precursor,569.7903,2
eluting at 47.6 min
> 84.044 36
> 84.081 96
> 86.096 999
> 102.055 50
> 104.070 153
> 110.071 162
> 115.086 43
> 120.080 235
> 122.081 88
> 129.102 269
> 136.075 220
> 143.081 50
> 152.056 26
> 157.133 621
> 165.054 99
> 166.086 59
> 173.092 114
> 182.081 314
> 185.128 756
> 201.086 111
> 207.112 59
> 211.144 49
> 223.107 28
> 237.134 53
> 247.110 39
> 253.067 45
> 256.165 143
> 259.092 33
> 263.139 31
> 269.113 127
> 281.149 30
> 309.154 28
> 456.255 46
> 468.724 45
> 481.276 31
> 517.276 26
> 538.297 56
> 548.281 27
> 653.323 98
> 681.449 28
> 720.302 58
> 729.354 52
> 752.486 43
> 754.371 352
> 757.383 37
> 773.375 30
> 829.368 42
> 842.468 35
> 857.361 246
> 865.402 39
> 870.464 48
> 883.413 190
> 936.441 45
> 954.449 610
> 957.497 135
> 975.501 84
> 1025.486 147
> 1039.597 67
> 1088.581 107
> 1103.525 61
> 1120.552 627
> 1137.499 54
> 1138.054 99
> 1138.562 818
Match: LAAETDRLSY (99%)
PTMs: none
Monoisotopic mass: 1137.5666 Da
Explained intensity: 57%
Backbone bonds with an ion: 9 of 9
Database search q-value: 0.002
Protein match: DNA-directed RNA polymerase I subunit RPA49 (POLR1E, Q9GZS1)
Residues: 60-69
Measured neutral mass: 1137.566 Da
Order not shown by the fragments: none
Ions assigned: immonium L/I = 86.096, b2 = 185.128, a2 = 157.133, y8 = 954.449, y6 = 754.371, y1 = 182.081, immonium Y = 136.075, y7 = 883.413, y9 = 1025.486, b3 = 256.165, b9 = 957.497, y2 = 269.113, AE-CO internal = 173.092, AE internal = 201.086, y5 = 653.323, y4 = 538.297, AA internal = 143.081, immonium E = 102.055, b8 = 870.464, y8-H2O = 936.441, y8-H2O 2+ = 468.724, AA-CO internal = 115.086, y7-H2O = 865.402, b7 = 757.383, immonium E-H2O = 84.044, a8 = 842.468

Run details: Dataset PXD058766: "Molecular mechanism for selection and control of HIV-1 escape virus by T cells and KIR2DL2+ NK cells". Species in the dataset: Homo sapiens and Human immunodeficiency virus 1. The study examines how HLA-C*12:02-restricted CD8+ T cells select an HIV-1 Pol escape mutant (PolV472A) and how KIR2DL2+ NK cells recognise cells infected with it. HLA class I immunopeptidomes were profiled from CD4.221-C*12:02 cells infected with wild-type NL4-3 or the PolV472A mutant virus, each sample split into odd and even HPLC fraction pools. Conditions of this sample: strain: CD4.221-C*12:02; material: B lymphoblastoid cells; treatment: HIV-1 NL4-3 infection; genotype: virus wild type; time: 3 days post infection; extract: HLA class I peptides (W6/32 immunoprecipitation); fraction: even fraction pool. Measurement was carried out with no protease digestion. Spectra from Q Exactive HF.